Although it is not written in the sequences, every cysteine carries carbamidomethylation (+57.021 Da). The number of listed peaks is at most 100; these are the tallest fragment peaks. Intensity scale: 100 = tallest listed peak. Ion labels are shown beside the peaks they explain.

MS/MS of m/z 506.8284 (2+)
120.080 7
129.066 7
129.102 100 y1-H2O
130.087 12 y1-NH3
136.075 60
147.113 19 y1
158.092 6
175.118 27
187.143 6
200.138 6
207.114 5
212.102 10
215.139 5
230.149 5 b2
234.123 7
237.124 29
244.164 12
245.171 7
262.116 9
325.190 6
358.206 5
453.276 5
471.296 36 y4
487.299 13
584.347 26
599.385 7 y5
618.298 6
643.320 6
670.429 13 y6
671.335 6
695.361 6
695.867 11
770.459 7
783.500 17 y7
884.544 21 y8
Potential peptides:
- KTLAKPNLK [0.99]
Modified residues: none
Precursor mass error: -1.8 ppm
Cleavages seen: 6 of 8
From protein: Trifunctional enzyme subunit beta, mitochondrial (Hadhb, Q60587)
Neutral mass: 1011.642 Da
Residues the ladder does not order: P6-L8

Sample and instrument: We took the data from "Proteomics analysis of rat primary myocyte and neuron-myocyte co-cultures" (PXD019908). Organism: Rattus norvegicus. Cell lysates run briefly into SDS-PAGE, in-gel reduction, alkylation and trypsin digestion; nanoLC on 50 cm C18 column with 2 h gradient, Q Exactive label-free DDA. Enzyme used for proteolysis: trypsin. Note that the instrument was Q Exactive.